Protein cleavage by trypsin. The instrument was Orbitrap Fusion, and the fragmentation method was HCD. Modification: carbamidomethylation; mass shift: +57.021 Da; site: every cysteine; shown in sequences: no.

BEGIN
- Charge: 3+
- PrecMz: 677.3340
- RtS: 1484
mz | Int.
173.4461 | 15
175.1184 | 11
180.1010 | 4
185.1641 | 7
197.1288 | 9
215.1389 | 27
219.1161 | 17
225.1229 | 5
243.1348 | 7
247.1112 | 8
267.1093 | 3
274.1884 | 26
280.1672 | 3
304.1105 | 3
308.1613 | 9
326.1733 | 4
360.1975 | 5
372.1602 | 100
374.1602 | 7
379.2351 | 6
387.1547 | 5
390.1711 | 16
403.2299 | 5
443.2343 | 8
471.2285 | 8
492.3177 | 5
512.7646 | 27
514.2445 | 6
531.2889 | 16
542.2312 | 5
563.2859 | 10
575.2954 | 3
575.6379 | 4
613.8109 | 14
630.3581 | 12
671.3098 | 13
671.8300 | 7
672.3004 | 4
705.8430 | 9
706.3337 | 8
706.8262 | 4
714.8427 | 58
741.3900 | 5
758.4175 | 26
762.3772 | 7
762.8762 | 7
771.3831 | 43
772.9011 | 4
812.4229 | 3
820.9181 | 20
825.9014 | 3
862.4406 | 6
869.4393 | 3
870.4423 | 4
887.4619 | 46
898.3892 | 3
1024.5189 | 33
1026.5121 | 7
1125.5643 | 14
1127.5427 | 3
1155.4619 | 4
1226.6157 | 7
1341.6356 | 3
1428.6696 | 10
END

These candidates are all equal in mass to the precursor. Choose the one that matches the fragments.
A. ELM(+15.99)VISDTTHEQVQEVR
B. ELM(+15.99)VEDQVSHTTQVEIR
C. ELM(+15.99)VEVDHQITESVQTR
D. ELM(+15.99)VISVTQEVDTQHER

(A)
Ion matches (b and y): 20 for A, 5 for B, 6 for C and 8 for D.

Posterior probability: 0.99
Assignments: y1 (175.12), a2 (215.14), M(+15.99)V-CO internal (219.12), b2-H2O (225.12), b2 (243.13), M(+15.99)V internal (247.11), HE internal (267.11), y2 (274.19), b3-CH4SO (326.17), LM(+15.99)V internal (360.20), b3-H2O (372.16), b3 (390.17), y3 (403.23), b4-H2O (471.23), y8^2+ (512.76), y4 (531.29), y9^2+ (563.29), y10^2+ (613.81), y5 (630.36), y12-H2O^2+ (705.84), y12-NH3^2+ (706.33), y12^2+ (714.84), y6-NH3 (741.39), y6 (758.42), y13-H2O^2+ (762.38), y13-NH3^2+ (762.88), y13^2+ (771.38), y14^2+ (820.92), y7-H2O (869.44), y7-NH3 (870.44), y7 (887.46), y8 (1024.52), y9 (1125.56), y10 (1226.62), y11 (1341.64), y12 (1428.67)